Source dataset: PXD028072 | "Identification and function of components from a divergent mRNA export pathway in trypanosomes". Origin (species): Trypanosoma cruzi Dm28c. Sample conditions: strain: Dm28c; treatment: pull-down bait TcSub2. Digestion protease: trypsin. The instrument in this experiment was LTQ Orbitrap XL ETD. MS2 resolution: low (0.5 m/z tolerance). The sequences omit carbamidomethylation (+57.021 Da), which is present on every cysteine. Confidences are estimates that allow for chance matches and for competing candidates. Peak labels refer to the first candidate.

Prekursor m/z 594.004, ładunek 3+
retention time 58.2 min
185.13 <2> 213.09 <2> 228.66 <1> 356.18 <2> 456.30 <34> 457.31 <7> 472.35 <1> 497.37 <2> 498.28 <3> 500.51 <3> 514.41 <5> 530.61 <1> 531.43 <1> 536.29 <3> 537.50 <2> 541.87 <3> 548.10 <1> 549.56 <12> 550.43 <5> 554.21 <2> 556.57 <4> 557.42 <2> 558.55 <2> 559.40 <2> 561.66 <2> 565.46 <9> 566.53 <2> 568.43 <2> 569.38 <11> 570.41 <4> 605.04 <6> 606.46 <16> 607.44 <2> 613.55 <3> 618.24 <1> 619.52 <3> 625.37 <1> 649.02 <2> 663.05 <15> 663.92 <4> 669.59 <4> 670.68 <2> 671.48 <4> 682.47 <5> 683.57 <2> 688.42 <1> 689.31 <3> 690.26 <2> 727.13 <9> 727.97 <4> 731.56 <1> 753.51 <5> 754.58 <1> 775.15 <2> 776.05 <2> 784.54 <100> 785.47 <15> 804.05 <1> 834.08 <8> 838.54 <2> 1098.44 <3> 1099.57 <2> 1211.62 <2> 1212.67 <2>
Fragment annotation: y(4) 456.30 | y(5) +L 569.38 | y(6) +I 682.47 | y(7) +A 753.51 | y(9)++ +LE 498.28 | y(11)++ +GR 605.04 | y(12)++ +E 669.59 | y(13)++ +D 727.13 | y(14)++ +D 784.54 | y(15)++ +V 834.08 | b(2) +IV 213.09 | b(9)++ 514.41 | b(10) +A 1098.44 | b(10)++ 549.56 | b(11) +I 1211.62 | b(11)++ 606.46 | b(12)++ +L 663.05 | b(5)-H2O 554.21 | y(4) isotope 457.31 | y(5) isotope 570.41 | y(6) isotope 683.57 | y(7) isotope 754.58 | b(10) isotope 1099.57 | b(11) isotope 1212.67
Candidate: IVDDEGRLEAILPAIR, 0.99
Modifications: none
Taxon: Trypanosoma cruzi
Neutral mass: 1778.990 Da